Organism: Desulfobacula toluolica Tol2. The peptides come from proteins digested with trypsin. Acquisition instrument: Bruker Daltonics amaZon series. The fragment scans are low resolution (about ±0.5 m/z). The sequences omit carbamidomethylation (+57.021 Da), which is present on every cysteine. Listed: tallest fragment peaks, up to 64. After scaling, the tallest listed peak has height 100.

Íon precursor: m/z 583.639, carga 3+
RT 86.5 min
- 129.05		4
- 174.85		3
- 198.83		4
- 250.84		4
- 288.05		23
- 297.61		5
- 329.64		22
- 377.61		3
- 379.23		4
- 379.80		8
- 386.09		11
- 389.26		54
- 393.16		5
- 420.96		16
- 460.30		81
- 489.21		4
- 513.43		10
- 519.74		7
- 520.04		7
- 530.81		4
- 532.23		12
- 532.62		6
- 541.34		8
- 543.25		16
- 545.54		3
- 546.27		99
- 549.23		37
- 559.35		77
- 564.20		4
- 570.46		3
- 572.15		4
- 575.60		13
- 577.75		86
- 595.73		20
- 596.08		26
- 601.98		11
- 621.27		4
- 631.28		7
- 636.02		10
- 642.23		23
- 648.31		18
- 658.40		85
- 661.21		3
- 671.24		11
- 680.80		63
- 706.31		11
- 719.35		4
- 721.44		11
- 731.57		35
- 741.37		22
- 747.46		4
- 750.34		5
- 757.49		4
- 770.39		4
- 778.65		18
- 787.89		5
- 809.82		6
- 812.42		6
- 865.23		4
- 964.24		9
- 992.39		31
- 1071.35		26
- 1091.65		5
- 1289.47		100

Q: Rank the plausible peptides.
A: YSGLKPDCAVVVATIR 0.99

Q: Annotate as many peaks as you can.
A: 288.05 = y2, 329.64 = y6²⁺, 379.23 = y7²⁺, 389.26 = y3, 393.16 = a4, 420.96 = b4, 460.30 = y4, 532.23 = b5-NH3, 541.34 = y5-H2O, 543.25 = y10-H2O²⁺, 546.27 = b10²⁺, 549.23 = b5, 559.35 = y5, 577.75 = precursor-H2O³⁺, 596.08 = b11²⁺, 658.40 = y6, 680.80 = b13²⁺, 721.44 = y13²⁺, 731.57 = b14²⁺, 741.37 = y14-NH3²⁺ or y14-H2O²⁺, 757.49 = y7, 787.89 = b15²⁺, 992.39 = b9, 1091.65 = b10, 1289.47 = b12

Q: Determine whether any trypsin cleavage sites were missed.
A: Count: 0.